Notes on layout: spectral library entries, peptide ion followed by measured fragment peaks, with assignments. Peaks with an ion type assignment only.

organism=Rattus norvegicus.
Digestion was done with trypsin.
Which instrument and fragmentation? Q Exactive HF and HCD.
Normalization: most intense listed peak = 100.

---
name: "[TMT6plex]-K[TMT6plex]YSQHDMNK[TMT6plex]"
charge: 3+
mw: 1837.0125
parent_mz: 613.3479
peak_mz: [110.072, 136.076, 230.171, 376.276, 437.228, 483.301, 490.323, 551.829, 604.325, 607.675, 609.342, 621.362, 674.870, 731.879, 736.389]
int: [35, 14, 100, 33, 16, 13, 15, 14, 37, 33, 66, 39, 13, 13, 45]
ann: ["H immonium", "Y immonium", "cleaved tag", "y1", "y5²⁺", "b4²⁺", "y2", "b5²⁺", "y3-NH3", "prec-NH3³⁺", "b6²⁺", "y3", "b7²⁺", "b8²⁺", "y4"]
Reliability: fairly high

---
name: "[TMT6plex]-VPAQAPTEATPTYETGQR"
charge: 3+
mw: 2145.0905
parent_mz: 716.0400
peak_mz: [101.071, 136.076, 158.093, 175.119, 230.170, 310.140, 328.151, 329.240, 360.198, 399.187, 497.329, 625.387, 696.425, 854.402, 951.453]
int: [16, 92, 13, 35, 53, 21, 17, 33, 26, 15, 14, 51, 100, 18, 93]
ann: ["Q immonium", "Y immonium", "y1-NH3", "y1", "cleaved tag", "int PTE-H2O", "int PTE", "b1", "y3", "int APTE", "b3", "b4", "b5", "y7", "y8"]
Reliability: high

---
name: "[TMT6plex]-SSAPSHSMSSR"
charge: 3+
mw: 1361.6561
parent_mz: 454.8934
peak_mz: [110.072, 112.087, 158.093, 175.120, 230.170, 404.237, 449.225, 475.273, 480.225, 567.254, 572.321, 659.360]
int: [100, 17, 10, 44, 37, 7, 9, 24, 7, 33, 6, 22]
ann: ["H immonium", "R-NH3 immonium", "y1-NH3", "y1", "cleaved tag", "b2", "prec-NH3³⁺", "b3", "y4", "y5", "b4", "b5"]
Reliability: high